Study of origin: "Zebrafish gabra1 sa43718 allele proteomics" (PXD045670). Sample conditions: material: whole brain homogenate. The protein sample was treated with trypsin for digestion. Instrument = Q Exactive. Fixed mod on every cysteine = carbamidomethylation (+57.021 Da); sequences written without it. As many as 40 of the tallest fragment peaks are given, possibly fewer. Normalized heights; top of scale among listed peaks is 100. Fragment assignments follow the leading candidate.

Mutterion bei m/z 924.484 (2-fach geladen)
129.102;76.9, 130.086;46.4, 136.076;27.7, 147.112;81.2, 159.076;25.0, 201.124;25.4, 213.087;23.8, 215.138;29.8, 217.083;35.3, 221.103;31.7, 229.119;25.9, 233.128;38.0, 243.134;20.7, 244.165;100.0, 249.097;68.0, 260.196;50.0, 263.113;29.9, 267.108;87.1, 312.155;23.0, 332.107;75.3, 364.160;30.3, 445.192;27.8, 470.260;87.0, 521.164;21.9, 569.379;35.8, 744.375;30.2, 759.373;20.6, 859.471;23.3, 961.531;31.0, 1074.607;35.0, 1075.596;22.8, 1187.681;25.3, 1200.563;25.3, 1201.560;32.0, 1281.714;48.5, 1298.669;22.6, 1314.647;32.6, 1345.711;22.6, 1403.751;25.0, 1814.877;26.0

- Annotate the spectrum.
  y1 147.112, y2 260.196, y8 961.531, y9 1074.607, y10 1187.681, y12 1403.751, b2 217.083, b3 332.107, b4 445.192, y1-H2O 129.102, y1-NH3 130.086

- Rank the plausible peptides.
  SEDLDTLIDKTEVEIK
Est. probability: 90%

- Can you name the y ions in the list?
  y1, y2, y8, y9, y10 and y12.

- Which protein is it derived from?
  Structural maintenance of chromosomes protein (smc3, Q803N2), residues 880 to 895.

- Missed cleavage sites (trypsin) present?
  The chain stayed uncut after K10, which makes 1.